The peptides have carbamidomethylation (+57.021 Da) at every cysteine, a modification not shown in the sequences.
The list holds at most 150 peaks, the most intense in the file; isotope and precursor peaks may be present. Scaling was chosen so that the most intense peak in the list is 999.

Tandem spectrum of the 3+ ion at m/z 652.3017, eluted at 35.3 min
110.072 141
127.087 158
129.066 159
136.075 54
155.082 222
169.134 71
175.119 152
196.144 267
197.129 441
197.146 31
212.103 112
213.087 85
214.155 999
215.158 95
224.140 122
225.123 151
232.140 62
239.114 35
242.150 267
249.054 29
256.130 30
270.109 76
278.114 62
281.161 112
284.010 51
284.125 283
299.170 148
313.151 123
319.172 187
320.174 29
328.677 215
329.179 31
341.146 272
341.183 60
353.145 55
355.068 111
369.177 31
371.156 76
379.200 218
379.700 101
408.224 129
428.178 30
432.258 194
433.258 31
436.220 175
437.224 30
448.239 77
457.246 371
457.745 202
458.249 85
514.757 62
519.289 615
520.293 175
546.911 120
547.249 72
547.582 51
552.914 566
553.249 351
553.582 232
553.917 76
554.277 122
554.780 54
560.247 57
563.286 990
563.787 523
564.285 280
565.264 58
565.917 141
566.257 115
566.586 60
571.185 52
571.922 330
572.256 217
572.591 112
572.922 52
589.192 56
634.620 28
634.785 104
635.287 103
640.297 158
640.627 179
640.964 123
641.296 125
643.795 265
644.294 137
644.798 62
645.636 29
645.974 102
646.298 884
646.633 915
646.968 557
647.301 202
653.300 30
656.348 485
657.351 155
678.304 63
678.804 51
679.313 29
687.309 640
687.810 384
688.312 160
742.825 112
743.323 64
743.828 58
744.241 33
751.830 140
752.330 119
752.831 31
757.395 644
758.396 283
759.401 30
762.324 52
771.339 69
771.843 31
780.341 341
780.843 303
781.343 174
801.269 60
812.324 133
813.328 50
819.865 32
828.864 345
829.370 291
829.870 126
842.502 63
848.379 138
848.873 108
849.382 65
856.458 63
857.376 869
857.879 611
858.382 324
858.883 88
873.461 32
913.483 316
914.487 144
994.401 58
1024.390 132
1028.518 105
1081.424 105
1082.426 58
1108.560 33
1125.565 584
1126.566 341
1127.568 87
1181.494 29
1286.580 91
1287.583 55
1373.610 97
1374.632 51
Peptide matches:
- QIGPGESCPDGVTHSISGR with an M+1 precursor, likely, 80%
- Q(+0.98)IGPGESCPDGVTHSISGR, long shot, 5%
Assigned peaks, taking the likeliest candidate: y1 at 175.119, y2 at 232.140, y3 at 319.172, y4 at 432.258, y5 at 519.289, y6 at 656.348, y6 2+ at 328.677, y7 at 757.395, y7 2+ at 379.200, y8 at 856.458, y9 at 913.483, y9 2+ at 457.246, y10 at 1028.518, y10 2+ at 514.757, y11 at 1125.565, y11 2+ at 563.286, b2 at 242.150, b3 at 299.170, y9-H2O 2+ at 448.239, y11-H2O 2+ at 554.277, y12-NH3 2+ at 634.785, y13-NH3 2+ at 678.304, y14-NH3 2+ at 742.825, y15-NH3 2+ at 771.339, y16-NH3 2+ at 819.865, y17-NH3 2+ at 848.379, b2-H2O at 224.140, b2-NH3 at 225.123, b3-H2O at 281.161, b5-NH3 at 436.220, b6-NH3 at 565.264, b8-NH3 at 812.324, b11-NH3 at 1081.424, a2 at 214.155, precursor-H2O 3+ at 645.974, precursor-NH3 3+ at 646.298, internal-GP-CO at 127.087, internal-GP at 155.082, internal-GPG at 212.103, internal-PD at 213.087, internal-TH at 239.114, internal-PDG at 270.109, internal-PGE at 284.125, internal-GPGE at 341.146, internal-PDGV at 369.177, internal-PGES at 371.156, imm(H) at 110.072, a2 iso1 at 215.158, y3 iso1 at 320.174, y6 2+ iso1 at 329.179, y7 2+ iso1 at 379.700, y4 iso1 at 433.258, b5-NH3 iso1 at 437.224, y9 2+ iso1 at 457.745, y9 2+ iso2 at 458.249, y5 iso1 at 520.293, y11-H2O 2+ iso1 at 554.780, y11 2+ iso1 at 563.787, y11 2+ iso2 at 564.285, y12-NH3 2+ iso1 at 635.287, precursor-NH3 3+ iso1 at 646.633, precursor-NH3 3+ iso2 at 646.968, precursor-NH3 3+ iso3 at 647.301, y6 iso1 at 657.351, y13-NH3 2+ iso1 at 678.804, y14-NH3 2+ iso1 at 743.323, y14-NH3 2+ iso2 at 743.828, y7 iso1 at 758.396, y7 iso2 at 759.401, y15-NH3 2+ iso1 at 771.843, b8-NH3 iso1 at 813.328, y17-NH3 2+ iso1 at 848.873, y17-NH3 2+ iso2 at 849.382, y9 iso1 at 914.487, b11-NH3 iso1 at 1082.426, y11 iso1 at 1126.566, y11 iso2 at 1127.568

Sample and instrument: The sample is from Homo sapiens. enzyme=trypsin. Which fragmentation method? HCD.